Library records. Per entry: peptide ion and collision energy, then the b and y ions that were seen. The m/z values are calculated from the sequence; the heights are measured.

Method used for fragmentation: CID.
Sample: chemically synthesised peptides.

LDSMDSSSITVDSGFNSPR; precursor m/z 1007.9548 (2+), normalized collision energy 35
359.2037 3 y3
473.2467 4 y4
562.2177 4 b5
620.3151 5 y5
649.2498 3 b6
677.3365 15 y6
727.3495 1 y14²⁺
736.2818 3 b7
764.3686 21 y7
784.8630 1 y15²⁺
823.3138 5 b8
850.3832 2 y16²⁺
879.3955 82 y8
893.8992 7 y17²⁺
936.3979 20 b9
951.4127 4 y18²⁺
978.4639 26 y9
1037.4456 3 b10
1079.5116 100 y10
1136.5140 12 b11
1192.5957 16 y11
1251.5409 8 b12
1279.6277 22 y12
1338.5730 5 b13
1366.6598 14 y13
1395.5944 2 b14
1453.6918 13 y14
1542.6628 3 b15
1568.7188 9 y15
1656.7058 6 b16
1743.7378 5 b17

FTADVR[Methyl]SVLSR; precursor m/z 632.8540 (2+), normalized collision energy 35
366.2298 1 y6²⁺
375.2350 2 y3
415.7640 100 y7²⁺
435.1874 1 b4
473.2774 2 y8²⁺
474.3035 2 y4
508.7960 1 y9²⁺
559.3198 2 y10²⁺
561.3355 10 y5
704.3726 1 b6
890.4730 2 b8
1003.5571 3 b9
1090.5891 4 b10

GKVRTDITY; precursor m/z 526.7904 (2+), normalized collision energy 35
182.0812 20 y1
186.1237 5 b2
283.1288 42 y2
285.1921 2 b3
329.1876 5 b6²⁺
385.7296 15 b7²⁺
396.2129 4 y3
436.2534 100 b8²⁺
441.2932 7 b4
498.2797 3 y8²⁺
511.2399 1 y4
542.3409 4 b5
612.2875 1 y5
657.3679 24 b6
768.3887 8 y6
770.4519 76 b7
867.4570 18 y7
871.4996 26 b8

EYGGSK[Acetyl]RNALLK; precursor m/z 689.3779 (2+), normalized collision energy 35
260.1969 27 y2
293.1132 2 b2
357.7347 4 y6²⁺
373.2809 9 y3
407.1561 3 b4
410.7010 8 b7²⁺
442.7874 3 y7²⁺
444.3181 11 y4
467.7225 3 b8²⁺
486.3035 9 y8²⁺
494.1881 47 b5
503.2411 12 b9²⁺
514.8142 10 y9²⁺
543.3250 63 y10²⁺
558.3610 22 y5
559.7831 25 b10²⁺
616.3251 22 b11²⁺
624.8566 86 y11²⁺
664.2937 2 b6
714.4621 10 y6
820.3948 7 b7
884.5676 4 y7
934.4377 8 b8
971.5997 6 y8
1005.4749 24 b9
1028.6211 5 y9
1085.6426 16 y10
1118.5588 100 b10
1231.6429 94 b11
1248.7059 1 y11

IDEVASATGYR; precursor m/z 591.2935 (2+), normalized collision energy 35
175.1190 4 y1
229.1183 15 b2
284.1479 1 y5²⁺
338.1823 7 y2
358.1609 22 b3
395.2037 32 y3
412.7167 3 y8²⁺
457.2293 31 b4
477.2380 7 y9²⁺
496.2514 37 y4
528.2664 31 b5
534.7515 6 y10²⁺
567.2885 30 y5
615.2985 6 b6
654.3206 74 y6
686.3356 15 b7
725.3577 100 y7
787.3832 10 b8
824.4261 23 y8
844.4047 3 b9
953.4687 21 y9
1007.4680 6 b10
1068.4956 4 y10

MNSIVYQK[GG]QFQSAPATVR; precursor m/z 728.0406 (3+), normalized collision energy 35
246.0907 6 b2
272.1661 3 y5²⁺
274.1874 2 y2
333.1227 6 b3
375.2350 3 y3
415.2299 2 y8²⁺
446.2068 5 b4
488.7642 4 y9²⁺
539.7711 4 b8²⁺
543.3250 73 y5
545.2752 17 b5
552.7935 4 y10²⁺
603.8004 7 b9²⁺
614.3621 18 y6
673.8624 18 y11²⁺
677.3347 7 b10²⁺
701.3940 45 y7
708.3385 5 b6
737.8917 3 y12²⁺
741.3639 1 b11²⁺
784.8799 4 b12²⁺
819.4233 83 y13²⁺
820.3985 25 b13²⁺
829.4526 15 y8
836.3971 3 b7
868.9576 100 y14²⁺
925.4996 32 y15²⁺
954.9673 2 b16²⁺
969.0156 46 y16²⁺
976.5211 8 y9
1004.5015 1 b17²⁺
1026.0371 7 y17²⁺
1078.5350 7 b8
1104.5796 3 y10
1206.5936 6 b9

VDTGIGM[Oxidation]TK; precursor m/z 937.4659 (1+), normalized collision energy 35
395.1959 3 y3
452.2173 9 y4
486.2558 1 b5
543.2773 1 b6
565.3014 2 y5
622.3229 6 y6
690.3127 6 b7
723.3705 100 y7
791.3604 6 b8
838.3975 2 y8

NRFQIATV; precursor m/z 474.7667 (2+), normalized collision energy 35
219.1339 25 y2
271.1513 4 b2
290.1711 11 y3
365.7034 5 b6²⁺
403.2551 8 y4
416.2272 100 b7²⁺
418.2197 2 b3
546.2783 12 b4
659.3624 31 b5
678.3821 5 y6
730.3995 43 b6
831.4471 15 b7

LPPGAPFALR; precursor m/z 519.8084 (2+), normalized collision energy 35
211.1441 18 b2
308.1969 1 b3
414.7400 45 y8²⁺
436.2554 7 b5
463.2664 77 y9²⁺
603.3613 10 y5
674.3984 1 y6
731.4199 4 y7
828.4727 100 y8

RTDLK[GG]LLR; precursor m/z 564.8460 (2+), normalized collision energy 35
175.1190 13 y1
243.6372 12 b4²⁺
258.1561 15 b2
288.2030 12 y2
322.2161 5 y4²⁺
364.7061 2 b5²⁺
373.1830 63 b3
378.7581 1 y5²⁺
401.2871 3 y3
421.2481 21 b6²⁺
436.2716 9 y6²⁺
477.7902 7 b7²⁺
486.2671 20 b4
486.7955 38 y7²⁺
643.4250 6 y4
728.4050 10 b5
756.5090 100 y5
841.4890 9 b6
871.5359 18 y6
954.5731 29 b7
972.5837 11 y7

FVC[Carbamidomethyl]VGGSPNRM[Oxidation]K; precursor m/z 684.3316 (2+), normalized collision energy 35
247.1441 12 b2
407.1747 53 b3
506.2432 12 b4
561.2631 100 y10²⁺
563.2646 12 b5
611.2788 18 b11²⁺
661.3450 53 y5
748.3770 12 y6
805.3985 24 y7
862.4200 100 y8
961.4884 29 y9
1074.5149 12 b10
1121.5190 18 y10

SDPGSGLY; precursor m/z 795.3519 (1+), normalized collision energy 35
444.1725 3 b5
501.1940 4 b6
593.2930 100 y6
614.2780 66 b7